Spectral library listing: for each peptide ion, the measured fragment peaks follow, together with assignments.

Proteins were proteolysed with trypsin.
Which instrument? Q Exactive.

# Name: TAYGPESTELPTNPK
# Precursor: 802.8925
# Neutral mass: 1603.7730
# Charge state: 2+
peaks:
127.09, 13
129.10, 19 [y1-18]
135.32, 7
136.07, 10
136.08, 97 [Imm-Y]
145.10, 30 [a2]
152.06, 8
155.08, 18 [b2-18]
166.06, 9
173.09, 40 [b2]
178.52, 9
199.11, 19 [internal PT]
204.09, 12
227.10, 32 [internal PE]
235.12, 37
244.17, 39 [y2]
313.15, 13 [internal PTN]
318.45, 7
318.57, 8
358.21, 14 [y3]
395.16, 10
409.17, 9
430.30, 16
538.30, 12 [y5-18]
539.28, 12 [y5-17]
544.22, 11
556.31, 100 [y5]
597.80, 11 [y11-18^2]
606.81, 17 [y11^2]
632.27, 18
669.40, 27 [y6]
676.31, 10
725.34, 10
798.43, 20 [y7]
899.48, 20 [y8]
986.52, 38 [y9]
1115.55, 12 [y10]
1212.61, 26 [y11]
1269.64, 23 [y12]
Probability: 99%

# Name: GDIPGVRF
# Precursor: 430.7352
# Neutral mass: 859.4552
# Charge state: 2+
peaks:
120.08, 65 [Imm-F]
127.05, 6
129.10, 15 [internal GV-28]
136.08, 4
145.06, 3 [a2]
147.11, 3
155.08, 12 [internal PG]
156.08, 9
157.10, 2 [internal GV]
158.09, 3
159.09, 3
167.06, 3
169.13, 4
173.06, 6 [b2]
173.13, 4
175.12, 6
176.11, 2
183.11, 3
183.15, 5 [internal IP-28]
197.13, 4
201.12, 5
208.95, 9
210.95, 4
211.14, 5 [internal IP]
212.10, 3
214.63, 9
217.10, 3
223.11, 4
226.12, 2
226.15, 4
239.15, 3
240.13, 5
244.09, 3
244.17, 2
254.15, 7 [internal PGV]
262.15, 7
288.17, 29 [y5^2]
296.17, 4
305.16, 11 [y2-17]
311.17, 6
313.12, 4
322.19, 4 [y2]
331.21, 9
359.03, 5
360.03, 15
361.03, 9
368.23, 3
391.19, 2
393.22, 7
410.25, 8 [internal PGVR]
411.24, 7
421.25, 6 [y3]
424.25, 4
428.26, 43
440.22, 4 [b5]
443.24, 2
462.23, 4
478.28, 51 [y4]
525.30, 2
553.30, 4
558.30, 13 [y5-17]
559.29, 6
575.33, 100 [y5]
622.32, 3
Probability: 98%

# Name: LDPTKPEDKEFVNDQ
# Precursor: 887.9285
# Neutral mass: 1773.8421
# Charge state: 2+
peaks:
120.08, 10 [Imm-F]
129.10, 100
130.05, 12 [y1-17]
147.08, 24 [y1]
171.11, 20
175.12, 5
181.10, 6
183.11, 10
196.11, 6
197.16, 5
199.11, 35
200.14, 5
201.12, 10 [a2]
212.14, 12
216.28, 11
219.15, 6
227.07, 5
227.10, 5
228.13, 7
229.12, 9 [b2]
230.08, 9
230.15, 24
240.13, 13
242.15, 6
245.08, 5 [y2-17]
262.10, 20 [y2]
267.11, 5
276.17, 9
309.19, 10 [internal PTK-18]
314.13, 10 [internal DPT]
327.20, 51 [internal PTK]
341.22, 5
342.13, 7 [internal PED]
358.13, 5 [y3-18]
359.11, 6 [y3-17]
364.23, 6
376.15, 11 [y3]
427.22, 5 [b4]
470.22, 15 [internal KPED]
478.23, 5
493.28, 9
536.77, 5
581.26, 14
586.30, 6
599.27, 12 [internal PEDKE]
668.32, 5 [internal PTKPED]
746.34, 13 [internal PEDKEF]
807.35, 6
817.41, 4
845.40, 24
879.43, 6 [y7]
936.39, 6
959.45, 7
960.44, 4
1065.44, 7
1072.54, 5
1074.48, 14
1171.60, 7
1194.48, 10
1203.52, 9 [y10-17]
1220.55, 24 [y10]
1222.57, 5
1307.55, 13
1406.63, 5
Probability: 98%